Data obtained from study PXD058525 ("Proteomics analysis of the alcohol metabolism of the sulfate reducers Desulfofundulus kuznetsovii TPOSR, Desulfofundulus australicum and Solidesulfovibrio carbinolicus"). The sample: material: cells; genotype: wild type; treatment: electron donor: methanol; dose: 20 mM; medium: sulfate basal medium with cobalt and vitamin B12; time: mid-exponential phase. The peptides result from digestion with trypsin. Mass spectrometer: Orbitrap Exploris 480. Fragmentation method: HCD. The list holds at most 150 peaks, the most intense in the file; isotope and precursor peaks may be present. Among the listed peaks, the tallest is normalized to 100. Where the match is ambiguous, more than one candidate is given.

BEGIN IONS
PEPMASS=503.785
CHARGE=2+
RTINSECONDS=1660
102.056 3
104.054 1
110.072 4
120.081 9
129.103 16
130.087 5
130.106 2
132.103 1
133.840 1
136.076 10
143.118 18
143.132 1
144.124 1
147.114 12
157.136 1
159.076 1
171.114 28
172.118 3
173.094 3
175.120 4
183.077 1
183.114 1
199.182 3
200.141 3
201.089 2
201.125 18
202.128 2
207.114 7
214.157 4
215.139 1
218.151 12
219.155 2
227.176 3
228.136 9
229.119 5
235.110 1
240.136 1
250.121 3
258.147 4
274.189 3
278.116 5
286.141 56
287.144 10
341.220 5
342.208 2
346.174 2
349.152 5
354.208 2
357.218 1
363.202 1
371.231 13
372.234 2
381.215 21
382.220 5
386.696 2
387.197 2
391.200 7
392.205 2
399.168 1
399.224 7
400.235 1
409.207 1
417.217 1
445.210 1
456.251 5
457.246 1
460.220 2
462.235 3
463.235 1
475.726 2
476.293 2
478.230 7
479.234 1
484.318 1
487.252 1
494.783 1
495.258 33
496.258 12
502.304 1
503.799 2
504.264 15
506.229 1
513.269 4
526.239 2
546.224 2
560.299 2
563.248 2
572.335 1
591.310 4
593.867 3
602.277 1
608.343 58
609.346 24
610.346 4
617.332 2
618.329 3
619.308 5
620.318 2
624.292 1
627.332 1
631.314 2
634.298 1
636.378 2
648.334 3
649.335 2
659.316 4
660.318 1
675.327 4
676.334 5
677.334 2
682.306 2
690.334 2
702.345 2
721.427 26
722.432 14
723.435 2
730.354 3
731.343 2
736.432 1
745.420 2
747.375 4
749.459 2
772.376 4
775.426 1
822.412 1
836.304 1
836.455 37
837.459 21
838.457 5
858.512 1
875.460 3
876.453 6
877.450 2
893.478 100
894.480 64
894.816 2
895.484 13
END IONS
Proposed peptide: LGDILNYAK
Posterior probability: 99%
Alternative assignments: none found
Modified residues: none; Protein match: Gingipain domain-containing protein (C3Y92_03955, A0A4P6HYL8); Position in protein: 584-592; Neutral mass: 1005.555 Da
Assigned peaks:
129.103: y1-H2O+
130.087: y1-NH3+
130.106: y1-H2O+ isotope
136.076: immonium Y
143.118: a2+
147.114: y1+
171.114: b2+
172.118: b2+ isotope
199.182: int IL-CO
200.141: y2-H2O+
201.125: y2-NH3+
202.128: y2-NH3+ isotope
207.114: int YA-CO
218.151: y2+
219.155: y2+ isotope
227.176: int IL
228.136: int LN
235.110: int YA
250.121: int NY-CO
258.147: a3+
278.116: int NY
286.141: b3+
287.144: b3+ isotope
341.220: int ILN
349.152: int NYA
363.202: y3-H2O+
371.231: a4+
372.234: a4+ isotope
381.215: y3+
382.220: y3+ isotope
391.200: int LNY
392.205: int LNY isotope
399.224: b4+
456.251: int DILN
462.235: int LNYA
463.235: int LNYA isotope
478.230: y4-NH3+
479.234: y4-NH3+ isotope
494.783: precursor-H2O++
495.258: y4+
496.258: y4+ isotope
608.343: y5+
609.346: y5+ isotope
610.346: y5+ 2nd isotope
721.427: y6+
722.432: y6+ isotope
723.435: y6+ 2nd isotope
836.455: y7+
837.459: y7+ isotope
838.457: y7+ 2nd isotope
875.460: y8-H2O+
876.453: y8-NH3+
877.450: y8-NH3+ isotope
893.478: y8+
894.480: y8+ isotope
895.484: y8+ 2nd isotope
Probably co-isolated: VEAELAEKTAILKDVEVR/4 at m/z 504.04, with y1+ 175.120, b2+ 229.119, y2+ 274.189, y4+ 502.304, y5+ 617.332, y6+ 745.420, y7+ 858.512